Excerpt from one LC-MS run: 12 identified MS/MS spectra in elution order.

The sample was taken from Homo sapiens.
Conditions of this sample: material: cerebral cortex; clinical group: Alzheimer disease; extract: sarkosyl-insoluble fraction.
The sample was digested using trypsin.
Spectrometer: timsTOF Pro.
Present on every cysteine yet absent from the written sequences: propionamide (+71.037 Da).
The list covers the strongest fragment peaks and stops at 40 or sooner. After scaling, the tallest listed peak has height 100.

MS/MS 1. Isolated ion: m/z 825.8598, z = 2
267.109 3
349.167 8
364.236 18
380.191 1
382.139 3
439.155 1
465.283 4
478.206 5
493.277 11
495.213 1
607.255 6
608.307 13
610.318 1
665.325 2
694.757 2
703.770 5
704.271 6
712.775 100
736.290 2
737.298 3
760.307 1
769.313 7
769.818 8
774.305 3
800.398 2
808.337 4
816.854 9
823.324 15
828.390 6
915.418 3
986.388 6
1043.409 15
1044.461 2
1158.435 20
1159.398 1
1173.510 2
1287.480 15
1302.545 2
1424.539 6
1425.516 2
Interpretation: IIHEDGYSEEECR
Reliability: almost certain
Modified residues: only the fixed ones
Elemental formula: C68H103N19O27S
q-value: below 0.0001
Stretches of unproven order: C12-R13
Assignments:
349.167: y2
478.206: y3
607.255: y4
736.290: y5
823.324: y6
986.388: y7
1043.409: y8
1158.435: y9
1287.480: y10
1424.539: y11
712.775: y11++
769.313: y12++
364.236: b3
493.277: b4
608.307: b5
665.325: b6
828.390: b7
915.418: b8
1044.461: b9
1173.510: b10
1302.545: b11
703.770: y11-H2O++
760.307: y12-H2O++
465.283: a4
800.398: a7
816.854: prec-H2O++
267.109: HE internal
380.191: IHE internal
382.139: HED internal
439.155: HEDG internal
704.271: y11-H2O++ iso1
769.818: y12++ iso1

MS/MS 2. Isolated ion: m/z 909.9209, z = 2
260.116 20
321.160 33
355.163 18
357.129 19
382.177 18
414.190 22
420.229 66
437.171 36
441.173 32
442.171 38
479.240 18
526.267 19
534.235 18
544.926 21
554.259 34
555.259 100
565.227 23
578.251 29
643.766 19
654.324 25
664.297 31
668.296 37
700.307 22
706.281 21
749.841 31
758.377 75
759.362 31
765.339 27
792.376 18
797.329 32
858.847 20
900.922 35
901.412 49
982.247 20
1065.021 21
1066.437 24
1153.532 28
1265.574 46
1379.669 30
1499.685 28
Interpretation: SSEHINEGETAMLVCK
Reliability: almost certain
Modified residues: only the fixed ones
Elemental formula: C74H123N21O28S2
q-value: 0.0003
Stretches of unproven order: S1-E3, G8-A11, C15-K16
Assignments:
321.160: y2
420.229: y3
1265.574: y11
758.377: y13++
441.173: b4
554.259: b5
668.296: b6
797.329: b7
578.251: b11++
643.766: b12++
700.307: b13++
749.841: b14++
1066.437: b10-H2O
900.922: prec-H2O++
901.412: prec-NH3++

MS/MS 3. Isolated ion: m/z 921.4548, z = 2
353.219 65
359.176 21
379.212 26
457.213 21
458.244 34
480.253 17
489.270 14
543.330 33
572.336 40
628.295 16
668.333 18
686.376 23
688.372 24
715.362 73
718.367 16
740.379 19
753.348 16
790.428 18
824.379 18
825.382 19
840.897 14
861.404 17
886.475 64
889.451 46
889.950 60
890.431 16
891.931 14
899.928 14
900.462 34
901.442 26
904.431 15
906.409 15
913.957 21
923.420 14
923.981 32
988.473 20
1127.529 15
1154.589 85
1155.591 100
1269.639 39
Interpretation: GHLATM[Oxidation]LNSWPEDNIK
Reliability: highly likely
Modified residues: oxidation on M6
Elemental formula: C80H124N22O26S
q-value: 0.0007
Stretches of unproven order: G1-A4, M6-L7, P11-E12, D13-K16
Assignments:
489.270: y4
715.362: y6
901.442: y7
988.473: y8
379.212: b4
480.253: b5
740.379: b7
1127.529: b10
889.451: prec-CH4SO++
889.950: prec-CH4SO++ iso1

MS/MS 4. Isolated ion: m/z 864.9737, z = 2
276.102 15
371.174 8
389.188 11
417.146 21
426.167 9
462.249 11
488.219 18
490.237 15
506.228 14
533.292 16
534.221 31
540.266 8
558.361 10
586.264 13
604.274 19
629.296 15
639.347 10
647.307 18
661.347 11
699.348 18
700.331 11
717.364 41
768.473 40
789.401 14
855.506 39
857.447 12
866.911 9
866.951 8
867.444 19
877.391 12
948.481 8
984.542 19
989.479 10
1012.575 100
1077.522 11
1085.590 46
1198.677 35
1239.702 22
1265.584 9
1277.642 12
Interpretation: CTLTNIPQTQALLNK
Reliability: highly likely
Modified residues: only the fixed ones
Elemental formula: C74H129N21O24S
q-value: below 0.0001
Stretches of unproven order: C1-T2, P7-Q10, A11-K15
Assignments:
558.361: y5
1012.575: y9
1239.702: y11
276.102: b2
389.188: b3
490.237: b4
604.274: b5
717.364: b6
371.174: b3-H2O
586.264: b5-H2O
699.348: b6-H2O
700.331: b6-NH3
639.347: PQTQAL internal

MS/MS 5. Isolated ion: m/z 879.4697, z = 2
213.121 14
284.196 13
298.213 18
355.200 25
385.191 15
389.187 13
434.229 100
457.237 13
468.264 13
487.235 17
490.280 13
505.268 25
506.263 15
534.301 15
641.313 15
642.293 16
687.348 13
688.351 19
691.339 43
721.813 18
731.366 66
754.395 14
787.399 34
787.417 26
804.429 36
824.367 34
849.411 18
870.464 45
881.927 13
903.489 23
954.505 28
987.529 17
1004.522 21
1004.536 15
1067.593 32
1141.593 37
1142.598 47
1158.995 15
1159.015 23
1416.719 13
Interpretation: ALLSTMHTVLWAGETK
Reliability: almost certain
Modified residues: none
Elemental formula: C79H128N20O23S
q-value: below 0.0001
Stretches of unproven order: A1-L2, T5-M6, G13-K16
Assignments:
434.229: y4
505.268: y5
691.339: y6
804.429: y7
903.489: y8
1004.536: y9
1141.593: y10
687.348: y12++
787.399: y14++
298.213: b3
754.395: b7
954.505: b9
1067.593: b10
534.301: b10++
987.529: y9-NH3
870.464: prec-H2O++
1142.598: y10 iso1

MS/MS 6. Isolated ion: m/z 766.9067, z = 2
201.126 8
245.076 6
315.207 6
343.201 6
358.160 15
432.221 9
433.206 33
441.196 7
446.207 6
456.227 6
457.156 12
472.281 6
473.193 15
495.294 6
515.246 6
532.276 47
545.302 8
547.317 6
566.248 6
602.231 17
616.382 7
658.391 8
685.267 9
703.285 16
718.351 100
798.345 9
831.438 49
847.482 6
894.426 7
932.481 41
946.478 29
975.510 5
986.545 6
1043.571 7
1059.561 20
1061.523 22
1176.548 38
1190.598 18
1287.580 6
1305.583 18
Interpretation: AATVMINCLLQER
Reliability: almost certain
Modified residues: only the fixed ones
Elemental formula: C64H113N19O20S2
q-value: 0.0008
Stretches of unproven order: A1-V4, N7-C8, Q11-R13
Assignments:
432.221: y3
545.302: y4
658.391: y5
946.478: y7
1059.561: y8
1190.598: y9
343.201: b4
456.227: b5-H2O
Another precursor seems to contribute: DLEDETLWVEER, charge 2, m/z 767.36; its peaks: b3 358.160, y3 433.206, y4 532.276, b5 602.231, y5 718.351, y6 831.438, y7 932.481, y8 1061.523, y9 1176.548

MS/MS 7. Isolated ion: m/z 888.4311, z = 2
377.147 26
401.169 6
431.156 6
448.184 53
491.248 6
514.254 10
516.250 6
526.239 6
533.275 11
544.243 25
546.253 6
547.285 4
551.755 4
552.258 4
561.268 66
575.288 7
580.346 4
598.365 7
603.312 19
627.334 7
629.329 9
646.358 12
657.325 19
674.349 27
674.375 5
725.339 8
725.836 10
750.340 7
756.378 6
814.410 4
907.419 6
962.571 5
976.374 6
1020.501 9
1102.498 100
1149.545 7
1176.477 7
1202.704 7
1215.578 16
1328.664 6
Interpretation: SPSELLEICELSQEK
Reliability: highly likely
Modified residues: only the fixed ones
Elemental formula: C75H126N18O29S
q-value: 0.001
Stretches of unproven order: S1-E4, C9-L11, S12-K15
Assignments:
491.248: y4
907.419: y7
1020.501: y8
1149.545: y9
575.288: y9++
401.169: b4
514.254: b5
627.334: b6
756.378: b7

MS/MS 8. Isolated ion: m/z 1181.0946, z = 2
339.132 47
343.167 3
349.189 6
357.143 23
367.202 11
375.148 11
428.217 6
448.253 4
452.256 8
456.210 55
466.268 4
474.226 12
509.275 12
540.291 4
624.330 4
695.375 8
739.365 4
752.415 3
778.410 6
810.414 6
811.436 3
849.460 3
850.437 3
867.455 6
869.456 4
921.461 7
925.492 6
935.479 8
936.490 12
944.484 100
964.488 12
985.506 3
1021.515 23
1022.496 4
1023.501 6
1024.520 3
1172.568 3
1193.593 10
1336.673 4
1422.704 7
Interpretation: [Acetyl]-ASSSVPPATVSAATAGPGPGFGFASK
Reliability: highly likely
Modified residues: acetylation on the N-terminus
Elemental formula: C105H161N27O35
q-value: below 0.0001
Stretches of unproven order: A1-S4, P6-A8, T9-V10, S11-A13, T14-A15, P17-G18, P19-F21, F23-K26
Assignments:
452.256: y4
509.275: y5
810.414: y8
964.488: y10
1021.515: y11
1193.593: y13
1422.704: y16
944.484: y21++
375.148: b4
474.226: b5
739.365: b8
935.479: y21-H2O++
985.506: y22-NH3++
357.143: b4-H2O
456.210: b5-H2O
921.461: b10-H2O
1172.568: prec-NH3++
466.268: PPATV internal

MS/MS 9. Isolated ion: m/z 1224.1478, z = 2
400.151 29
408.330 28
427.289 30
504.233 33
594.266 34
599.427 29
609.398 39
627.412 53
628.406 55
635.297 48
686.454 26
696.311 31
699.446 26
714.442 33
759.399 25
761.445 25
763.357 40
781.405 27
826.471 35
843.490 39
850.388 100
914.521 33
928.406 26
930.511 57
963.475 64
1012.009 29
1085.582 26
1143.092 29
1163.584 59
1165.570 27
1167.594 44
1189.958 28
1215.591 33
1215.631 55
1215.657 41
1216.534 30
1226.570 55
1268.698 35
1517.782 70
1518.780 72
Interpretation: LLISSLSESPASVSILSQADNTSK
Reliability: highly likely
Modified residues: none
Elemental formula: C104H179N27O40
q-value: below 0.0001
Stretches of unproven order: L2-S4, S5-L6, P10-V13, S14-I15, A19-K24
Assignments:
635.297: y6
763.357: y7
850.388: y8
963.475: y9
1163.584: y11
1517.782: y15
759.399: y15++
1167.594: y23++
427.289: b4
627.412: b6
714.442: b7
843.490: b8
930.511: b9
609.398: b6-H2O
1215.631: prec-NH3++
1518.780: y15 iso1

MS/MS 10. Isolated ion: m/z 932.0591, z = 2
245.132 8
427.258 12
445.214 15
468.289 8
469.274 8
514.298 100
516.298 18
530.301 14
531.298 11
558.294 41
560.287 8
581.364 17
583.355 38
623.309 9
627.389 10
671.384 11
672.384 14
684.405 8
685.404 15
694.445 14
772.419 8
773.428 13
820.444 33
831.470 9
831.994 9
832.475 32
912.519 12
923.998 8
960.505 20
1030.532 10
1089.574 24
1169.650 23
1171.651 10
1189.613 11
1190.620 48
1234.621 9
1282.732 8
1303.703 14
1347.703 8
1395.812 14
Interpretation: LSPAVLLSGLTEVPIPTR
Reliability: highly likely
Modified residues: none
Elemental formula: C85H147N21O25
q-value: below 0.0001
Stretches of unproven order: L1-S2, P3-V5, S8-L10, T11-V13, P14-R18
Assignments:
583.355: y5
912.519: y8
1169.650: y11
1282.732: y12
1395.812: y13
831.994: y16++
468.289: b5
581.364: b6
694.445: b7
469.274: y4-NH3
Another precursor seems to contribute: MALELLTQEFGIPIER, charge 2, m/z 930.50; its peaks: b4 445.214, y4 514.298, b5 558.294, y6 684.405, y7 831.470, y10 1189.613

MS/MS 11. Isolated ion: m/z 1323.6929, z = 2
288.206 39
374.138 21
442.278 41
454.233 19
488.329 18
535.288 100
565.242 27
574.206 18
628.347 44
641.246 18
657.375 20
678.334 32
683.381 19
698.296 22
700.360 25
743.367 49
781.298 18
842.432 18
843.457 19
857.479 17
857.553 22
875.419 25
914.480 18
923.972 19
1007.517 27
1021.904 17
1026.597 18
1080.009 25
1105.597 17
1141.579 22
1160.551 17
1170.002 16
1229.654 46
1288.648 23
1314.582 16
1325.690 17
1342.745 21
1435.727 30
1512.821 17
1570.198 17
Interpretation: YCVQLSQIQGLIGSVEEQLAQLR
Reliability: highly likely
Modified residues: only the fixed ones
Elemental formula: C115H192N32O37S
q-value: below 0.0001
Stretches of unproven order: Y1-V3, S6-Q9, G10-L11, G13-E16, E17-Q21, L22-R23
Assignments:
288.206: y2
857.479: y7
1229.654: y11
1342.745: y12
1512.821: y14
1105.597: y20++
565.242: b4
678.334: b5
1325.690: y12-NH3
875.419: b7-H2O

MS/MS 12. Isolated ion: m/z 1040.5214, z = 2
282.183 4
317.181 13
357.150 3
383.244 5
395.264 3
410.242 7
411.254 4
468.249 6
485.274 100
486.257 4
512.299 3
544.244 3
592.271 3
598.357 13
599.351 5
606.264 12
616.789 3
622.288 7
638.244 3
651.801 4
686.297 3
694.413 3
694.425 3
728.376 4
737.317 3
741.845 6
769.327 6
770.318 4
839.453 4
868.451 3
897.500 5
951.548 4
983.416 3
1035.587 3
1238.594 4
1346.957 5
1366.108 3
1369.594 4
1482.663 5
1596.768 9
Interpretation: M[Oxidation]VPDFYVDSIADLLPALQG
Reliability: highly likely
Modified residues: oxidation on M1
Elemental formula: C95H146N20O30S
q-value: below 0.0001
Stretches of unproven order: M1-F5, V7-D8, S9-I10, A11-D12, P15-A16, L17-G19
Assignments:
317.181: y3
485.274: y5
598.357: y6
897.500: y9
606.264: b5
769.327: b6
983.416: b8
1369.594: b12
1482.663: b13
468.249: y5-NH3
694.413: y7-NH3
282.183: LPA internal
395.264: LLPA internal
410.242: PALQ internal
622.288: PDFYV internal
737.317: PDFYVD internal